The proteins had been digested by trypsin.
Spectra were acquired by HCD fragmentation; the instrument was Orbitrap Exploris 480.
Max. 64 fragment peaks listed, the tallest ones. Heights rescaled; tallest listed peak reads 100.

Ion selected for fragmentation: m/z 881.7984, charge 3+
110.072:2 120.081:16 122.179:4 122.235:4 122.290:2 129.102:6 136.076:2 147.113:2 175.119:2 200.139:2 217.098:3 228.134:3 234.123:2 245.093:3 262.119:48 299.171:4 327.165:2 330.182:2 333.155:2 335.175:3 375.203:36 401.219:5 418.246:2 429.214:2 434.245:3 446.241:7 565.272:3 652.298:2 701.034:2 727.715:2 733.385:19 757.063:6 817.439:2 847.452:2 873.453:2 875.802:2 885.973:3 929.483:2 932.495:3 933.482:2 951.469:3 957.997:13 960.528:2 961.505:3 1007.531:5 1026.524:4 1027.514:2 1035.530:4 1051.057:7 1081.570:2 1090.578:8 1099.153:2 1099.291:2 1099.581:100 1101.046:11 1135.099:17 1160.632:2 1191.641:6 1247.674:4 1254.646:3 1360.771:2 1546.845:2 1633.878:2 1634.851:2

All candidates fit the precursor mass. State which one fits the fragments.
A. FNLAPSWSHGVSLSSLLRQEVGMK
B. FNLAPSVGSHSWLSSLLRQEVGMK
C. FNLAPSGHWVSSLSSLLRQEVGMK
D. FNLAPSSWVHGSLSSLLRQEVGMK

Candidate B. Matched b and y ions stand at 17 for A, 23 for B, 18 for C and 16 for D.

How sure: 0.99
Peak labels:
110.072  imm. H
120.081  imm. F
129.102  y1-H2O
147.113  y1
200.139  int. NL-CO
228.134  int. NL
234.123  a2
245.093  b2-NH3
262.119  b2
299.171  int. NLA
335.175  y3
375.203  b3
418.246  a4
429.214  b4-NH3
434.245  y4
446.241  b4
565.272  int. PSVGSH
757.063  y21+++
817.439  y14++
847.452  y7
873.453  b9
875.802  precursor-H2O+++
885.973  y15++
929.483  y16++
957.997  y17++
960.528  y8
1007.531  y18++
1051.057  y19++
1090.578  y20-H2O++
1099.581  y20++
1135.099  y21++
1160.632  y10
1191.641  y22++
1247.674  y11
1360.771  y12
1546.845  y13
1633.878  y14